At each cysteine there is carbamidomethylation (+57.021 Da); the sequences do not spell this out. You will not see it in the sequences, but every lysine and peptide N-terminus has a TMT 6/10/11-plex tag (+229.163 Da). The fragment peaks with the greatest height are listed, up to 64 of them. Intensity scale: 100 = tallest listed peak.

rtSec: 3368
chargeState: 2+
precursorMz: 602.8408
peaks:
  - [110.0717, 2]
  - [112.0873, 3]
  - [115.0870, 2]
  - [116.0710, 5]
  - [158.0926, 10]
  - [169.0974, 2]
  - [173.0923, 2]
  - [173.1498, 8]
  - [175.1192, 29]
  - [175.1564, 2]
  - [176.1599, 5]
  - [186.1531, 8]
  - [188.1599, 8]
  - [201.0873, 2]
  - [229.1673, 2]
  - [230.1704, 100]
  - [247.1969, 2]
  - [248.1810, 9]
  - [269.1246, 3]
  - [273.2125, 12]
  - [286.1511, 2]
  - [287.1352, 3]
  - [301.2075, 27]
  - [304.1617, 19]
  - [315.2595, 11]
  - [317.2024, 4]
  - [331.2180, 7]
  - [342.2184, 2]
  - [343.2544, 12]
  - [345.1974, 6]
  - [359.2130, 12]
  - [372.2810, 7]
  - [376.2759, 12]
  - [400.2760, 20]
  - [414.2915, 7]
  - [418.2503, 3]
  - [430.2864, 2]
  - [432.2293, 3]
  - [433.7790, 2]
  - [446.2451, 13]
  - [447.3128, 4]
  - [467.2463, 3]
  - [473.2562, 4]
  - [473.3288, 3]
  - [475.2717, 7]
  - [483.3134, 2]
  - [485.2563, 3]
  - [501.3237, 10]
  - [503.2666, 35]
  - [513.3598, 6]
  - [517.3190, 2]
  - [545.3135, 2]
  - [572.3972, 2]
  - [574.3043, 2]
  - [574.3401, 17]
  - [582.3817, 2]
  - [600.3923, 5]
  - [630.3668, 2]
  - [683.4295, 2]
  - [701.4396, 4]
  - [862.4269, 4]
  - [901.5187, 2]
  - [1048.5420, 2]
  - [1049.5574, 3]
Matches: {"LASVTAEER": "99%"}
Modifications: only the fixed ones
Molecular formula: C48[13C]4H90N13[15N]O18
Theoretical neutral mass: 1203.6662 Da
Intensity explained: 45%
Backbone bonds with an ion: 7 of 8
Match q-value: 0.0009
Observed mass: 1203.667 Da
Order not fixed by the main ion series: A6-E7
Labelled peaks:
mz,ion
230.1704,intact tag
175.1192,y(1)
304.1617,y(2)
343.2544,b(1)
315.2595,a(1)
501.3237,b(3)
158.0926,y(1)-NH3
414.2915,b(2)
600.3923,b(4)
701.4396,b(5)
862.4269,y(8)
287.1352,y(2)-NH3
473.3288,a(3)
112.0873,R-NH3 immonium
683.4295,b(5)-H2O
901.5187,b(7)
483.3134,b(3)-H2O
286.1511,y(2)-H2O
572.3972,a(4)
582.3817,b(4)-H2O

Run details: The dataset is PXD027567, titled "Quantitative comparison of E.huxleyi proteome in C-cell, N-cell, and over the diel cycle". Organism(s): Emiliania huxleyi. Digestion protease: trypsin. MS instrument: Q Exactive HF | fragmentation: HCD.